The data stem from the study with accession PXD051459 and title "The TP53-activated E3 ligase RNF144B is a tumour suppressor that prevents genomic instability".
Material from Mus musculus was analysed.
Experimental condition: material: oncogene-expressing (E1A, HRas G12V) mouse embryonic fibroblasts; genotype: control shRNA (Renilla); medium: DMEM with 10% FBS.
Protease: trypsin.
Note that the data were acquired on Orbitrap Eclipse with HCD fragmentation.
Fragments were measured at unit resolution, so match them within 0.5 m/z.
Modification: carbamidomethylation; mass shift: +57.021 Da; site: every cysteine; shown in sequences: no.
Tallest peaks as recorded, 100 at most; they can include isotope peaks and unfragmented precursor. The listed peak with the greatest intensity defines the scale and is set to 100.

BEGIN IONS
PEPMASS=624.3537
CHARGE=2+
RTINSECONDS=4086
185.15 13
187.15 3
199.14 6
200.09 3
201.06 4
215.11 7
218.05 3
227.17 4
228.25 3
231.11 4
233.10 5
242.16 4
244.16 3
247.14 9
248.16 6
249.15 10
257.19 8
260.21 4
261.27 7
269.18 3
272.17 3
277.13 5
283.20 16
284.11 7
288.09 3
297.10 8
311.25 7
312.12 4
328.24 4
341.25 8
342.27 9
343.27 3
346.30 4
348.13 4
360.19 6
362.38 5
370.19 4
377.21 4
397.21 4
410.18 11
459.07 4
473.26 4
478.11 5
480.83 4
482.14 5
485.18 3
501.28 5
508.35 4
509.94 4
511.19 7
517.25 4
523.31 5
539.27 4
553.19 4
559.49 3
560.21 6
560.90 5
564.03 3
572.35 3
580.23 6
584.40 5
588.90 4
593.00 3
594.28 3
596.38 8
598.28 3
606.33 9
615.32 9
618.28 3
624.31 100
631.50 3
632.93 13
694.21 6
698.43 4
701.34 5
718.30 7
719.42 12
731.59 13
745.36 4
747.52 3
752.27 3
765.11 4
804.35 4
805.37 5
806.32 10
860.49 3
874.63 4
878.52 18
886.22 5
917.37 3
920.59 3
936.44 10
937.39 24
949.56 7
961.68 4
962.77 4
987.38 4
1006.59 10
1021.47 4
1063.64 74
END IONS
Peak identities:
- y2, 260.21
- y4, 501.28
- y6, 731.59
- y7, 878.52
- y8, 949.56
- y9, 1006.59
- y10, 1063.64
- b2, 185.15
- b3, 242.16
- b5, 370.19
- b6, 517.25
- b7, 618.28
- b8, 747.52
- y7-H2O, 860.49
- a5, 342.27
- a8, 719.42
- p-H2O 2+, 615.32
Candidates, best first:
1. AIGGAFTEQILK (0.99)
Matched intensity: 26%; Organism: Mus musculus; Measured neutral mass: 1246.693 Da; Peptide ends: one end was not made by the enzyme; Residues the ladder does not order: A1-I2, Q9-I10, L11-K12